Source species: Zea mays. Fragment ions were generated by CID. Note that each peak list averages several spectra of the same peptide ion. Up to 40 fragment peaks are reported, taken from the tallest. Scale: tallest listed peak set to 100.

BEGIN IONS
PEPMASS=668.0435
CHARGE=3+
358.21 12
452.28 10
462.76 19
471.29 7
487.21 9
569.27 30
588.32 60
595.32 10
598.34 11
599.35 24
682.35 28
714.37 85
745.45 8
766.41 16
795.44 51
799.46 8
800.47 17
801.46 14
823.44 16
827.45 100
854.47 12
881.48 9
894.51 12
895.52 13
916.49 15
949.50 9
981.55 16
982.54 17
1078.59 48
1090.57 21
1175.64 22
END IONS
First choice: FPLLQDLPPSVILHHLY
ID confidence: 0.98
Modified residues: none | Elemental formula: C98H148N22O23 | Monoisotopic mass: 2001.1088 Da | Share of listed intensity explained: 75% | Order taken from the database: F1-L3, L13-H15, L16-Y17
What each peak is: [(827.45, "b7"), (714.37, "b6"), (588.32, "y10++"), (795.44, "y6"), (1078.59, "y9"), (682.35, "y5"), (599.35, "b5"), (1175.64, "y10"), (1090.57, "b10-H2O"), (982.54, "y8 iso1"), (766.41, "y13++"), (981.55, "y8"), (854.47, "b15++"), (358.21, "b3"), (894.51, "y7"), (452.28, "int. PLLQ"), (799.46, "a7"), (471.29, "b4")]